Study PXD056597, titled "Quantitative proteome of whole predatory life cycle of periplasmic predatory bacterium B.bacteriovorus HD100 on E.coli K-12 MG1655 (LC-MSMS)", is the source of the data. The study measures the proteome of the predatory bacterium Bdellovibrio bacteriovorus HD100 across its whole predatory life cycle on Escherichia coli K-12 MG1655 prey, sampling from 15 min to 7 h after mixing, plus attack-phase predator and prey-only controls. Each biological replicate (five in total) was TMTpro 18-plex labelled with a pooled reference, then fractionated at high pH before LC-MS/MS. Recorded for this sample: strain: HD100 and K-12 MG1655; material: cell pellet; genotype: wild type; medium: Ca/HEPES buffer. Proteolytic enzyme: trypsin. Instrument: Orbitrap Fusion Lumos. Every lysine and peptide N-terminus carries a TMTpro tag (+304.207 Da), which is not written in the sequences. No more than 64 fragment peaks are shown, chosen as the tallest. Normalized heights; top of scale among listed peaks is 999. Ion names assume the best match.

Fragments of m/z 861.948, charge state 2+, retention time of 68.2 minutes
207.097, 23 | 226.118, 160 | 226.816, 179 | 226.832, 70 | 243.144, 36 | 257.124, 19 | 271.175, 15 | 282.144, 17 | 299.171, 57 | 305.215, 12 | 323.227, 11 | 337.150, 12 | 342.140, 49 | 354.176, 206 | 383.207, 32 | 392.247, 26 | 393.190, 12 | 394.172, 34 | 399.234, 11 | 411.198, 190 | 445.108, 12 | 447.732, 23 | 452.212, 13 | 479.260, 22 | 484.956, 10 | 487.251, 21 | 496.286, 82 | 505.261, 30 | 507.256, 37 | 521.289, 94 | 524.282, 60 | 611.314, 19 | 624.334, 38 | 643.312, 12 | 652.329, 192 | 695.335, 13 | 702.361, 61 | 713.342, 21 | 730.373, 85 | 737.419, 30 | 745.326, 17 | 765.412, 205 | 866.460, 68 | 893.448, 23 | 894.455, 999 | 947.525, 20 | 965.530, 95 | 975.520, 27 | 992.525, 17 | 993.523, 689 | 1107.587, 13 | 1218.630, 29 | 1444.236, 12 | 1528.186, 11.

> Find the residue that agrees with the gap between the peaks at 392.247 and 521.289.
Spacing 129.042 -> glutamate (E), residue mass 129.043.

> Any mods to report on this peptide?
No.

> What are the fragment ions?
207.097: y2, 226.118: PQ internal, 257.124: QQ internal, 299.171: QGI internal, 305.215: intact tag, 354.176: PQQ internal, 392.247: b1, 411.198: PQQG internal, 487.251: y5-H2O, 505.261: y5, 521.289: b2, 524.282: PQQGI internal, 611.314: PQQGIS internal, 624.334: a3, 652.329: b3, 713.342: y7-NH3, 730.373: y7, 737.419: a4, 765.412: b4, 866.460: a5, 894.455: b5, 965.530: a6, 975.520: b6-H2O, 993.523: b6, 1218.630: b8

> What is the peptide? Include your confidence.
SEMLEVPQQGIST
Confidence: 99%
Alternatives: -

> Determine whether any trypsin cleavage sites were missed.
The peptide contains none.

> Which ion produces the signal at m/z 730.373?
The peak at m/z 730.373 is y7: the last 7 residues (PQQGIST), charge 1+.